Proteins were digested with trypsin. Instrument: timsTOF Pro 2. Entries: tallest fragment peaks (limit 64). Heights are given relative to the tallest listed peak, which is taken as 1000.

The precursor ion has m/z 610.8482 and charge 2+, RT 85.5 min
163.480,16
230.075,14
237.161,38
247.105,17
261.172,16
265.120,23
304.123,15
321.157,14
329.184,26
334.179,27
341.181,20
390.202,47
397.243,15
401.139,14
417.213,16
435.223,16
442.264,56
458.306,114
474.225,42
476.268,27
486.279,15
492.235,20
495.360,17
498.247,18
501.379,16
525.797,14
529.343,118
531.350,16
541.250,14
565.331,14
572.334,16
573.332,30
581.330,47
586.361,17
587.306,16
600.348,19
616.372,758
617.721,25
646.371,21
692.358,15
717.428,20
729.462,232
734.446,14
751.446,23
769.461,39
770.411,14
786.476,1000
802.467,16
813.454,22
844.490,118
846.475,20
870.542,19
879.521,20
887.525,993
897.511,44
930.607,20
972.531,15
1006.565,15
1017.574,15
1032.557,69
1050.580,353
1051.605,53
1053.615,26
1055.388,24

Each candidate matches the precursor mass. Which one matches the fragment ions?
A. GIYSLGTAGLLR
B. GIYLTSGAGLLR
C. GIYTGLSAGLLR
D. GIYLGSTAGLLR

It's C: GIYTGLSAGLLR. Ion types: b and y; matched: 7 for A, 8 for B, 11 for C and 8 for D.

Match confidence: confident, 99%
Assignments: y8+ (786.476) | y9+ (887.525) | y6+ (616.372) | y10+ (1050.580) | y7+ (729.462) | y5+ (529.343) | y4+ (458.306) | b5-H2O+ (474.225) | y8-NH3+ (769.461) | y11-H2O++ (573.332) | b3+ (334.179) | b5+ (492.235) | b4+ (435.223) | b4-H2O+ (417.213) | b6-H2O+ (587.306) | b7+ (692.358) | y10++ (525.797)